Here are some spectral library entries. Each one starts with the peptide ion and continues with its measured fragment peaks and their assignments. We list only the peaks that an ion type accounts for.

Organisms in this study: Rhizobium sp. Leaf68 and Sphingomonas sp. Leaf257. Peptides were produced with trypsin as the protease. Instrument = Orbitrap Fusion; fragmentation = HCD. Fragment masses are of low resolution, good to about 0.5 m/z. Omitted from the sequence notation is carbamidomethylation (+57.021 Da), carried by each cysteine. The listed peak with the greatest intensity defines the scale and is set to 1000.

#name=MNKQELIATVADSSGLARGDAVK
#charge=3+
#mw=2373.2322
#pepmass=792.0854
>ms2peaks
1001.29 [1000] = y20^2
937.20 [829] = y19^2
710.68 [826] = y21^3 or b21^3
786.49 [715] = precursor-18^3
872.67 [612] = y18^2
816.10 [571] = y17^2
759.40 [529] = y16^2
129.09 [505] = y1-18
724.08 [333] = y15^2
147.11 [273] = y1
530.84 [258] = y11^2
1065.35 [245] = y21^2 or b21^2
317.21 [232] = y3
502.28 [200] = b4
Chance of being right: 99%

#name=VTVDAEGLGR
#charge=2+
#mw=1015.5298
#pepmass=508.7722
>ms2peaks
717.38 [1000] = y7
816.45 [744] = y8
173.08 [658] = a2
602.34 [586] = y6
201.13 [521] = b2
402.25 [389] = y4
531.29 [291] = y5
183.07 [212] = b2-18
917.47 [193] = y9
282.15 [129] = b3-18
718.33 [121] = y7+i
817.46 [120] = y8+i
215.08 [96] = y2-17
232.19 [75] = y2
603.38 [73] = y6+i
175.10 [72] = y1
532.25 [69] = y5+i
387.21 [53] = a4
699.31 [49] = y7-18
513.26 [47] = y5-18
415.32 [45] = b4
397.32 [43] = b4-18
Chance of being right: 99%

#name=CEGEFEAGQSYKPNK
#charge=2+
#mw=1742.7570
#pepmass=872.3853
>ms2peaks
358.23 [1000] = y3
290.13 [626] = b2
347.13 [554] = b3
728.06 [524] = y13^2
476.08 [477] = b4
921.51 [413] = y8
992.61 [349] = y9
262.10 [329] = a2
736.39 [271] = y6
486.20 [254] = y4
993.49 [252] = y9+i
359.18 [205] = y3+i
341.18 [196] = y3-17
922.46 [178] = y8+i
605.18 [168] = b5-18
1121.67 [147] = y10
458.17 [139] = b4-18
468.26 [139] = y4-18
120.08 [132] = Imm-F
752.22 [130] = b6
448.21 [129] = a4
271.98 [117] = b2-18
Chance of being right: 99%